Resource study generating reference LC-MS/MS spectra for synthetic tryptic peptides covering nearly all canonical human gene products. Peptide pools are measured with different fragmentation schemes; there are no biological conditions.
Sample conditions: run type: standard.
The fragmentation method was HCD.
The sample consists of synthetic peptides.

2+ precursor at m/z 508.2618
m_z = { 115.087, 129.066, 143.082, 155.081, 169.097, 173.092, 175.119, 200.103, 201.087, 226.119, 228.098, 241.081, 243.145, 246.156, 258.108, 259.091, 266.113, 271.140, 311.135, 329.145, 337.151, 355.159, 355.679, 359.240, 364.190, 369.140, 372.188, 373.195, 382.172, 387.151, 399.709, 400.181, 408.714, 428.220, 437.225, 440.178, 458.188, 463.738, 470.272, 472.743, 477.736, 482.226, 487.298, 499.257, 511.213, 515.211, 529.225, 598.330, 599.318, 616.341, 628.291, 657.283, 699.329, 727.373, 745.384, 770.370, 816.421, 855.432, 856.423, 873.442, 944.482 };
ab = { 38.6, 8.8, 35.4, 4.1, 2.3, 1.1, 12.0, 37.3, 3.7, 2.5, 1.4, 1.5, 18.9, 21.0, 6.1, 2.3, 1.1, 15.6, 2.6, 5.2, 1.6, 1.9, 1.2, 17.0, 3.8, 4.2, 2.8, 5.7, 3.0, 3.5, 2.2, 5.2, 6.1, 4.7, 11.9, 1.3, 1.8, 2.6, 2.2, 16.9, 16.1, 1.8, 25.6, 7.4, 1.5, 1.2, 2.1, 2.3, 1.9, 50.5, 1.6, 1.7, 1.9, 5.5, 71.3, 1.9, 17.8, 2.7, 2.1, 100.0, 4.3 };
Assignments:
ion	m/z
a2	115.09
int. AG	129.07
b2	143.08
int. AE-CO	173.09
y1	175.12
b3	200.10
int. AE	201.09
int. EE-H2O	241.08
a4	243.15
y2	246.16
int. EQ	258.11
int. EE	259.09
b4	271.14
int. AGAE	329.15
y3	359.24
y6-H2O 2+	364.19
int. EEQ-H2O	369.14
a5	372.19
y6 2+	373.20
b5-H2O	382.17
int. EEQ	387.15
y7-H2O 2+	399.71
b5	400.18
y7 2+	408.71
y8-H2O 2+	428.22
y8 2+	437.23
int. AEEQ	458.19
y9-H2O 2+	463.74
y4-NH3	470.27
y9 2+	472.74
y4	487.30
precursor-H2O 2+	499.26
b6-H2O	511.21
b6	529.23
y5-H2O	598.33
y5-NH3	599.32
y5	616.34
b7	657.28
y6-H2O	727.37
y6	745.38
b8	770.37
y7	816.42
y8-H2O	855.43
y8-NH3	856.42
y8	873.44
y9	944.48
Candidates, best first: {"AAGAEEQLAR": 0.99}
Modifications: none
Chemical formula: C41H70N14O16
Theoretical neutral mass: 1014.5094 Da
Intensity explained: 93%
Bonds covered: 9 of 9
Observed mass: 1014.509 Da
Stretches of unproven order: none